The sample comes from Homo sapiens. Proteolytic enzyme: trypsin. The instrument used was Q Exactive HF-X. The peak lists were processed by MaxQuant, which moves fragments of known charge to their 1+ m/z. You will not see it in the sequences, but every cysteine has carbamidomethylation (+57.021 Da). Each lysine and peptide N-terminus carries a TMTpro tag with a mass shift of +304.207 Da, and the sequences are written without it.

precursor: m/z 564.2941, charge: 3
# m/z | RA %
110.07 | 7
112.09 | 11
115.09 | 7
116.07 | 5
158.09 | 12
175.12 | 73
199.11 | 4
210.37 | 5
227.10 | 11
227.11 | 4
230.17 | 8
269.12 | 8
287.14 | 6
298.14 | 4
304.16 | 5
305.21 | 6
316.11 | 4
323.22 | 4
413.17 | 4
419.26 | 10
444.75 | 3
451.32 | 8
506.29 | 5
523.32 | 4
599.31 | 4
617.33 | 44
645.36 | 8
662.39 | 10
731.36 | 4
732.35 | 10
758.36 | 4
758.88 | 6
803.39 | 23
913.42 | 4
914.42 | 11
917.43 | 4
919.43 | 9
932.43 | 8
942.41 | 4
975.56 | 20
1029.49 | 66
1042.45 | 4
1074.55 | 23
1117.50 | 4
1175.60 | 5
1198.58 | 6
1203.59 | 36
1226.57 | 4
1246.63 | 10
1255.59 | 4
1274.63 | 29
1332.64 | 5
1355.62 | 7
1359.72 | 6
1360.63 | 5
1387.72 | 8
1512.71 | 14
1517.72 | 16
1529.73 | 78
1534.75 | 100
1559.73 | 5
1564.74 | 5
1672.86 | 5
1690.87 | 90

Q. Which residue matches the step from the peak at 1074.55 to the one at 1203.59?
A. The residue matching the gap of 129.04 is glutamate (E), residue mass 129.04.

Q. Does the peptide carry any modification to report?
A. Yes, the peptide bears deamidation on N7.

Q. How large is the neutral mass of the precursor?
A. 1689.860 Da, where the mass equals 3 times (m/z − 1.00728).

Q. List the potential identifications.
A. NSRPEAN(deam)EALER 99%

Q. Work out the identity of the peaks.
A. 112.09: imm R-NH3; 158.09: y1-NH3; 175.12: y1; 199.11: int PE-CO; 227.10: int PE; 287.14: y2-NH3; 298.14: int PEA; 304.16: y2; 305.21: cleaved tag; 316.11: int EAN(deam); 413.17: int PEAN(deam); 419.26: b1; 444.75: b5++; 506.29: b2; 599.31: y5-H2O; 617.33: y5; 645.36: b3-NH3; 662.39: b3; 732.35: y6; 758.88: b11++; 803.39: y7; 914.42: y8-H2O; 932.43: y8; 1029.49: y9; 1074.55: b7; 1175.60: a8; 1203.59: b8; 1246.63: a9; 1255.59: y11-NH3; 1274.63: b9; 1359.72: a10; 1387.72: b10; 1690.87: p

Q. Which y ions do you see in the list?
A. y1, y2, y5, y6, y7, y8 and y9.

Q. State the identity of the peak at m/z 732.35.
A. m/z 732.35 is due to y6, that is, the last 6 residues (NEALER), charge 1+.

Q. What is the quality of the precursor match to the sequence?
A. Computed m/z 564.2942, giving -0.1 ppm error.

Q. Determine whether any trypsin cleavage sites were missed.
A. There are none.